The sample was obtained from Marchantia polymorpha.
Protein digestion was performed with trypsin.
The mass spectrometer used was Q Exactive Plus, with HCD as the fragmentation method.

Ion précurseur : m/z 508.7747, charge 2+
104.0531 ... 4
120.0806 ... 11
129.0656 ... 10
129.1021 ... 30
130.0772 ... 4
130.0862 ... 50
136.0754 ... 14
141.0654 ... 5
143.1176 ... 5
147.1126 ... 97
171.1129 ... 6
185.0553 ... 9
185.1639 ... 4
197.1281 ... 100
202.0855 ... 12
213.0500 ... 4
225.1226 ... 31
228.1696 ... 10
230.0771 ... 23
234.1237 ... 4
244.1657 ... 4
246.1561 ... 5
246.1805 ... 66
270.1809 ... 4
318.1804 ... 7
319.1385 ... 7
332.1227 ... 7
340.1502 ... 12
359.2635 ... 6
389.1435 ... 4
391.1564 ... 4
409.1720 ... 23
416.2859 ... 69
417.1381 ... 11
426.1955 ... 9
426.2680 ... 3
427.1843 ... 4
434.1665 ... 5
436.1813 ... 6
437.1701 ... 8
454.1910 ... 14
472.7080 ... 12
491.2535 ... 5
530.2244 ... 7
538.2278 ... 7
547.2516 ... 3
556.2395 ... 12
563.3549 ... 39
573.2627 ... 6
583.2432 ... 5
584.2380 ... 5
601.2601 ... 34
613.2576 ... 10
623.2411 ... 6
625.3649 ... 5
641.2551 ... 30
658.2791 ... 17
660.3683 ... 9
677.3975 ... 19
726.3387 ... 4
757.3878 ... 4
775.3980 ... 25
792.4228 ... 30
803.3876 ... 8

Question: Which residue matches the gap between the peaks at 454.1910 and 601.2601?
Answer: Peak-to-peak difference 147.0691; matches phenylalanine (F), residue mass 147.0684.

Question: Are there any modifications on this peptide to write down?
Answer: Yep: cyclisation to pyroglutamate on the N-terminus.

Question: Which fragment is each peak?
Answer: 147.1126: y1 +K | 246.1805: y2 +V | 359.2635: y3 +I | 416.2859: y4 +G | 563.3549: y5 +F | 677.3975: y6 +N | 792.4228: y7 +D | 225.1226: b2 +(pyro)-QL | 340.1502: b3 +D | 454.1910: b4 +N | 601.2601: b5 +F | 658.2791: b6 +G | 129.1021: y1-18 | 130.0862: y1-17 | 228.1696: y2-18 | 660.3683: y6-17 | 775.3980: y7-17 | 436.1813: b4-18 | 437.1701: b4-17 | 583.2432: b5-18 | 584.2380: b5-17 | 641.2551: b6-17 | 197.1281: a2 | 426.1955: a4 | 573.2627: a5 | 143.1176: internal-GI-28 | 171.1129: internal-GI | 230.0771: internal-DN | 270.1809: internal-GIV | 318.1804: internal-FGI | 319.1385: internal-NFG | 434.1665: internal-DNFG | 120.0806: imm F

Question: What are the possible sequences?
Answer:
1) (pyro)-QLDNFGIVK [high, 99%]

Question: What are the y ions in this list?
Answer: y1, y2, y3, y4, y5, y6 and y7.

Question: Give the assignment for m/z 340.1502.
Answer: Assignment for m/z 340.1502: b3, i.e. the first 3 residues (QLD), charge 1+.

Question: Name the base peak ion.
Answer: Ion: a2. m/z: 197.1281. Corresponds to the first 2 residues (QL), charge 1+, minus CO.